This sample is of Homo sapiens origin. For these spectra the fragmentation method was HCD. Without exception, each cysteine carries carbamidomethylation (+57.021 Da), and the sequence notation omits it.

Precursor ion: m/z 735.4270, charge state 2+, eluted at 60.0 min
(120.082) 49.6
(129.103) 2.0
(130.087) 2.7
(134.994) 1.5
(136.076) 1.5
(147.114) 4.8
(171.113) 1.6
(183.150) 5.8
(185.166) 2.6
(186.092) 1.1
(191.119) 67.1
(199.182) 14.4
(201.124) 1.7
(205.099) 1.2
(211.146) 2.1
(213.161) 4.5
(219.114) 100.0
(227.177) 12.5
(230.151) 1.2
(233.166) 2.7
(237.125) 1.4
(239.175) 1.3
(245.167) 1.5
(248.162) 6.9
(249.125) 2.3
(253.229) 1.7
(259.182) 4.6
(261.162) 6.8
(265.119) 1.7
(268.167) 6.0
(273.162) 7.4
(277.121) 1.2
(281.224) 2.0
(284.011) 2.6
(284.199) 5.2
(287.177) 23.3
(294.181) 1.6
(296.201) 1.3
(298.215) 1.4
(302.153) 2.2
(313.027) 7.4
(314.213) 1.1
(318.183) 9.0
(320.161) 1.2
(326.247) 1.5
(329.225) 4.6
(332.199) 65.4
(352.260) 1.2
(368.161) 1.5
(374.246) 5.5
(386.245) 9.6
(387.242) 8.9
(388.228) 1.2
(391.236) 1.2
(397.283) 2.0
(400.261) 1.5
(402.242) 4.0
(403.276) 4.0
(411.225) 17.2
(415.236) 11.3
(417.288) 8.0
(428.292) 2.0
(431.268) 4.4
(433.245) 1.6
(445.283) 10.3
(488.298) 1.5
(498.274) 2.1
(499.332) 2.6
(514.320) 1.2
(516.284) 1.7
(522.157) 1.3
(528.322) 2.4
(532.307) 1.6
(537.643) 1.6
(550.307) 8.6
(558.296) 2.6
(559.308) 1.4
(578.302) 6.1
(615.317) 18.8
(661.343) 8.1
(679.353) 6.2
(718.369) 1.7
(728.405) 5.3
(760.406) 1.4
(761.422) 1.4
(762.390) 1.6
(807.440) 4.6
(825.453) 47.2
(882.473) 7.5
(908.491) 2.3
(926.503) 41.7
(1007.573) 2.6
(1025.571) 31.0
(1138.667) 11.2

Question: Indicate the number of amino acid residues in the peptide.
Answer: It has 13 residues.

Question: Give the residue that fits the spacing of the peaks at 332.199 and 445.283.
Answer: Gap 113.084: leucine or isoleucine (L/I), residue mass 113.084.

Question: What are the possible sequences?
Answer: AFLLVTPLGFYTK
Certainty: 99%

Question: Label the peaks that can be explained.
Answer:
mz,ion
147.11,y1
248.16,y2
411.23,y3
558.30,y4
615.32,y5
728.41,y6
825.45,y7
926.50,y8
1025.57,y9
1138.67,y10
219.11,b2
332.20,b3
445.28,b4
129.10,y1-H2O
130.09,y1-NH3
230.15,y2-H2O
807.44,y7-H2O
908.49,y8-H2O
191.12,a2
417.29,a4
171.11,int LG
183.15,int PL-CO
185.17,int LV-CO
199.18,int LL-CO
201.12,int VT
205.10,int GF
211.15,int PL
213.16,int LV
227.18,int LL
233.17,int FL-CO
237.13,int YT-CO
261.16,int FL
265.12,int YT
268.17,int PLG
318.18,int LGF
326.25,int LLV
368.16,int GFY
374.25,int FLL
415.24,int PLGF
578.30,int PLGFY
679.35,int PLGFYT
120.08,Imm-F
136.08,Imm-Y